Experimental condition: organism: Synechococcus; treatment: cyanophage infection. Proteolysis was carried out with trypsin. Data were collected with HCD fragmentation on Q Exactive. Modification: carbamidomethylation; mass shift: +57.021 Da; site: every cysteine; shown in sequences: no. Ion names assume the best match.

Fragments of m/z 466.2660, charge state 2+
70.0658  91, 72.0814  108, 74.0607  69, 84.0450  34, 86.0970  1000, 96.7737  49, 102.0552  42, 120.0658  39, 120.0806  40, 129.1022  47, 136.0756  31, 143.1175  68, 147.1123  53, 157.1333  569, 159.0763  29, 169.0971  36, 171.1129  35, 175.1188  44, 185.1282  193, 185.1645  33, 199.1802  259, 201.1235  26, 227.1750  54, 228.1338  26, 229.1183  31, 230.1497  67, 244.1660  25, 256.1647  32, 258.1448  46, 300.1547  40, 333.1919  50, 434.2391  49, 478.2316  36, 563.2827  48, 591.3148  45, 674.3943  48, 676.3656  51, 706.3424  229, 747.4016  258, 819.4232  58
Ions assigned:
* 86.0970 = imm L/I
* 157.1333 = a2
* 747.4016 = y6
* 185.1282 = b2
* 74.0607 = imm T
* 147.1123 = y1
* 676.3656 = y5
* 333.1919 = y2
* 434.2391 = y3
* 563.2827 = y4
* 129.1022 = y1-H2O
* 102.0552 = imm E
* 84.0450 = imm E-H2O
* 256.1647 = b3
Possible identities: {"AIALETWK": "99%"}
PTMs: none
Chemical formula: C44H70N10O12
Theoretical neutral mass: 930.5175 Da
Precursor error: -0.0 ppm
Bond coverage: 6 of 7
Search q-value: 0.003
Observed mass: 930.517 Da
Specificity: one end was not made by the enzyme
Order taken from the database: A1-I2